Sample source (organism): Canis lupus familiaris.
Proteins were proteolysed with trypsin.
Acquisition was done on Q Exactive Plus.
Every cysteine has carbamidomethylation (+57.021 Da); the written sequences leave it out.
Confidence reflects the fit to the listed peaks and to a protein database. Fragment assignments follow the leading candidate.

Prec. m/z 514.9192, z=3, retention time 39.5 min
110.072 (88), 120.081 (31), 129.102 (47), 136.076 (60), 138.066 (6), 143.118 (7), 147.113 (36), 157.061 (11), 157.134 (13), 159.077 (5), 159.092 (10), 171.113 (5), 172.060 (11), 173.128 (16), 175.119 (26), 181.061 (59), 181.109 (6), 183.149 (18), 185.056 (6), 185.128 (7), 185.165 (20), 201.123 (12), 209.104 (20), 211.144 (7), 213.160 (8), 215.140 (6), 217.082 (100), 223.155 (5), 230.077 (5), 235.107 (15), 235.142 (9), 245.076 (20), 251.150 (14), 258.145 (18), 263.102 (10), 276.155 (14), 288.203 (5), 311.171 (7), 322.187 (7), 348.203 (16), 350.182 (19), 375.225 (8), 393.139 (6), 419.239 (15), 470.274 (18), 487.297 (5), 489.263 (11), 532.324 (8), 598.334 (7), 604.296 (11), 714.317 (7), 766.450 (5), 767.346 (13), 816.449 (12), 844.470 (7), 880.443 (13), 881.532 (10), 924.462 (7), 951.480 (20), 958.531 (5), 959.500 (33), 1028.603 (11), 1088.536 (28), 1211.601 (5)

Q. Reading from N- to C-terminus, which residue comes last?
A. K (lysine).

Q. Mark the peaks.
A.
- a2+, 217.082
- imm. H, 110.072
- imm. Y, 136.076
- y1-H2O+, 129.102
- y1+, 147.113
- y9+, 1088.536
- b2+, 245.076
- int HA, 209.104
- y8+, 951.480
- int PL-CO, 183.149
- y2-H2O+, 258.145
- int PLH, 348.203
- int PLHA, 419.239
- y2+, 276.155
- int LH, 251.150
- y6+, 767.346
- y7+, 880.443
- int AL-CO, 157.134
- y5+, 604.296
- y4+, 489.263
- int PLHAL, 532.324
- y3+, 375.225
- int LHA, 322.187
- int PL, 211.144
- int AL, 185.128
- int YDN, 393.139
- int HA-CO, 181.109
- int DN, 230.077
- int LH-CO, 223.155

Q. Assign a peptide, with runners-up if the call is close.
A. DEPLHALYDNVEK
Posterior probability: 99%